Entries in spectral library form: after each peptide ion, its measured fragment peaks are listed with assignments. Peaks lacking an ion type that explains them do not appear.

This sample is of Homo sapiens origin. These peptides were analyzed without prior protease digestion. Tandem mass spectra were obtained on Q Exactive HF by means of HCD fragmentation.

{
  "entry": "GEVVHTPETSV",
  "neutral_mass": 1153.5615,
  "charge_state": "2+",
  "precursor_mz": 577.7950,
  "productMz": [84.046, 102.056, 110.073, 118.088, 159.078, 187.073, 187.109, 205.120, 286.142, 306.168, 338.184, 437.255, 465.214, 494.277, 522.271, 532.264, 605.310, 623.320, 849.418, 932.452, 950.466],
  "int": [0.17, 0.17, 0.44, 0.64, 0.28, 0.45, 0.15, 1.00, 0.17, 0.10, 0.10, 0.13, 0.11, 0.11, 0.21, 0.09, 0.09, 0.64, 0.19, 0.16, 0.08],
  "assignment": ["immonium E-H2O", "immonium E", "immonium H", "y1", "a2", "b2", "y2-H2O", "y2", "b3", "y3", "VHT internal", "VVHT internal", "HTPE internal", "a5", "b5", "y5", "b6-H2O", "b6", "b8", "b9-H2O", "b9"]
}
Probability: 99%

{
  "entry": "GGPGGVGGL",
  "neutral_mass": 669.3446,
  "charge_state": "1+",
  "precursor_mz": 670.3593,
  "productMz": [70.066, 72.082, 86.098, 87.057, 171.114, 212.105, 214.121, 246.147, 269.127, 308.136, 311.174, 326.149, 345.216, 368.196, 397.223, 407.207, 425.218, 454.242, 464.229, 482.240, 521.251, 539.261, 556.313, 652.348],
  "int": [1.00, 0.64, 0.63, 0.06, 0.05, 0.15, 0.06, 0.10, 0.10, 0.05, 0.18, 0.48, 0.06, 0.07, 0.75, 0.25, 0.43, 0.12, 0.20, 0.06, 0.09, 0.06, 0.33, 0.09],
  "assignment": ["immonium P", "immonium V", "immonium L/I", "a2", "y2-H2O", "b3", "GGV internal", "y3", "b4", "b5-H2O", "PGGV internal", "b5", "y4", "PGGVG internal", "a6", "b6-H2O", "b6", "a7", "b7-H2O", "b7", "b8-H2O", "b8", "y7", "p-H2O"]
}
Probability: 95%